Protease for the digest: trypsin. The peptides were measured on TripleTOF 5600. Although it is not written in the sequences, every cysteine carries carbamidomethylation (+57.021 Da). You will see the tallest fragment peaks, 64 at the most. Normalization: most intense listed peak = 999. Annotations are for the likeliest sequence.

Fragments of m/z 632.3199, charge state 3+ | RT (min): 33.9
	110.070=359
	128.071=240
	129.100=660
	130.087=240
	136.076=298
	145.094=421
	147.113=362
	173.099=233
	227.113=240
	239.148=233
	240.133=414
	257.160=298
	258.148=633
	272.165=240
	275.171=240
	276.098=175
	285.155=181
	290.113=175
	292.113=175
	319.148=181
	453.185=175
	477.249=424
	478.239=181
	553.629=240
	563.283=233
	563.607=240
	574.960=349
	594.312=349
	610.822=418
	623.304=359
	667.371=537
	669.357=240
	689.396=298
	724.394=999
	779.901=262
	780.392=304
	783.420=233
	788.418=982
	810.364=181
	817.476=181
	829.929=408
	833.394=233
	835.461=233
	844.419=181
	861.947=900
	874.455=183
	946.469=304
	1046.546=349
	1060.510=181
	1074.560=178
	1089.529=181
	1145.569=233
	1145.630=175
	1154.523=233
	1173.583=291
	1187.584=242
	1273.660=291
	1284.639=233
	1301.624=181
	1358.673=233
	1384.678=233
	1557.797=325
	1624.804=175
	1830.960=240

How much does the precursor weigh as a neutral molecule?
1893.938 Da, calculated as (m/z − 1.00728) × 3.

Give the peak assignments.
147.113 → y1 +K
275.171 → y2 +Q
835.461 → y7
610.822 → y10 2+ +NDR
667.371 → y11 2+ +L
724.394 → y12 2+ +N
788.418 → y13 2+ +Q
861.947 → y14 2+ +M(ox)
574.960 → y14 3+
1173.583 → b10
130.087 → y1-NH3
257.160 → y2-H2O
258.148 → y2-NH3
1557.797 → y13-H2O
779.901 → y13-NH3 2+
285.155 → int LGN
136.076 → Imm-Y

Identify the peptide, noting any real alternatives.
ATM(ox)QNLNDRLGNYLQK [99%]